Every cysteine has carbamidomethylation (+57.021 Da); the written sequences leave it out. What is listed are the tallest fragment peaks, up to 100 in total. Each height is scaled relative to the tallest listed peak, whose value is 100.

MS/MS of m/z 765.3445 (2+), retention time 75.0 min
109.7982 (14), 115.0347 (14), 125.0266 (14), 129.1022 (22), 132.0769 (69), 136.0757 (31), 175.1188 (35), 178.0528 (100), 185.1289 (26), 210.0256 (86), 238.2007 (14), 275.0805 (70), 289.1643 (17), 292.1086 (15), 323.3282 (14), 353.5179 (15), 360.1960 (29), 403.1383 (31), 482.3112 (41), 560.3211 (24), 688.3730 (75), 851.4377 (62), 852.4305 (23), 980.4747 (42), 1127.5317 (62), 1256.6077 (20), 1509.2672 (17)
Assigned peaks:
y1+ +R	175.12
y2+ +N	289.16
y3+ +A	360.20
y5+ +TV	560.32
y7+ +GA	688.37
y8+ +Y	851.44
y9+ +E	980.47
y10+ +F	1127.53
b2+ +NC	275.08
b3+ +Q	403.14
immonium Y	136.08
Match: NCQFEYGATVANR
Assignment confidence: 99%
Other contenders: n/a
Elemental formula: C64H96N20O22S | Calculated monoisotopic mass: 1528.6729 Da | Precursor mass error: +1.0 ppm | Intensity explained: 49% | Bonds covered: 9 of 12 | Source protein: Treble clef zinc finger domain-containing protein (LtaPh_0611300, A0A640KE11) | Location: 362-374 | Species: Leishmania tarentolae | Neutral mass: 1528.674 Da | Order taken from the database: N1-C2, G7-A8, T9-V10

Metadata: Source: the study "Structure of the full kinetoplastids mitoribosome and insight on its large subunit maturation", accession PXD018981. The study covers Leishmania tarentolae and Trypanosoma cruzi cruzi. The protease here was trypsin. Data were collected with HCD fragmentation on Q Exactive.